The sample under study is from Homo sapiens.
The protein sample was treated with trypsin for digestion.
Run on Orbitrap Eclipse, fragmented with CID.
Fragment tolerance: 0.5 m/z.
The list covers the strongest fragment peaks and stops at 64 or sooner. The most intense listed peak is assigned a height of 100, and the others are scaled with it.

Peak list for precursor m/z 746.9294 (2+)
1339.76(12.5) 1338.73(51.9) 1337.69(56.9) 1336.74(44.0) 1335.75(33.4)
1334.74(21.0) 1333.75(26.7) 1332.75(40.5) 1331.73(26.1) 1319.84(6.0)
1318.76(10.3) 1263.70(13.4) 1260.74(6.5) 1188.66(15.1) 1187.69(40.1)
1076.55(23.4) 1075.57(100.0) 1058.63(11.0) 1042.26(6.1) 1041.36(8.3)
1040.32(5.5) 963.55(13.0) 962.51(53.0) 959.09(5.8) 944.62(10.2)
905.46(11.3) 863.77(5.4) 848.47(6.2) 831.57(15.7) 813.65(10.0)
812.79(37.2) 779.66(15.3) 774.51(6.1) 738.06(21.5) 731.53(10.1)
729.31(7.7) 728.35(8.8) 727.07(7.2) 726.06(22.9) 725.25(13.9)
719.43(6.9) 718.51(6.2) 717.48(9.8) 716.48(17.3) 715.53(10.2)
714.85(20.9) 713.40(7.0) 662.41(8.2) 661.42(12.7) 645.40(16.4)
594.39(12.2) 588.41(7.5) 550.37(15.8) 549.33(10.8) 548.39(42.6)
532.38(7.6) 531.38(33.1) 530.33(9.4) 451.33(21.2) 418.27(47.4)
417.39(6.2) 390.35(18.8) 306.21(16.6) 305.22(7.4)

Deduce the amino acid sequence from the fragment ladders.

From precursor m/z 746.9294 and charge 2+, the neutral mass comes to 1491.844 Da.

The y-ion series, read from the C-terminus, with a start of 19.018 (water plus a proton):
y2 306.21: +287.19 = perhaps M + R, or T + W (order unknown)
y? 848.47: +542.26 = an unassigned stretch
y? 905.46: +56.99 = G
y? 962.51: +57.05 = G
y? 1075.57: +113.06 = L/I
The whole peptide (MH+) lies 417.28 above the last y ion, matching L/I with the terminal +304.21

b series | from N-terminus | start H+ (1.007):
b1 418.27: +417.26 = L/I with the terminal +304.21
b2 531.38: +113.11 = L/I
b3 588.41: +57.03 = G
b4 645.40: +56.99 = G
b? 831.57: +186.17 = perhaps W, or A + D, or E + G, or S + V (order unknown)
b? 944.62: +113.05 = L/I
b? 1058.63: +114.01 = N
b? 1187.69: +129.06 = E
b? 1318.76: +131.07 = M
Last b -> MH+ - H2O (whole peptide): 156.08 = R

Sequence with mass gaps: (tmtpro)-LLGG[186.17 Da]LNEMR. L stands for leucine or isoleucine, which have the same mass.

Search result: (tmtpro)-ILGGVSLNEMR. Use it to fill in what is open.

VS weighs 186.100, for the gap of 186.17.
The peptide's calculated mass is 1491.840 Da.

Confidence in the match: 99%
Ions assigned:
| m/z | ion |
|---|---|
| 306.21 | y(2) |
| 848.47 | y(7) |
| 905.46 | y(8) |
| 962.51 | y(9) |
| 1075.57 | y(10) |
| 418.27 | b(1) |
| 531.38 | b(2) |
| 588.41 | b(3) |
| 645.40 | b(4) |
| 831.57 | b(6) |
| 944.62 | b(7) |
| 1058.63 | b(8) |
| 1187.69 | b(9) |
| 1318.76 | b(10) |
| 390.35 | a(1) |
| 716.48 | a(5) |
| 738.06 | parent-H2O++ |
| 532.38 | b(2) isotope |
| 963.55 | y(9) isotope |
| 1076.55 | y(10) isotope |
| 1188.66 | b(9) isotope |
| 1319.84 | b(10) isotope |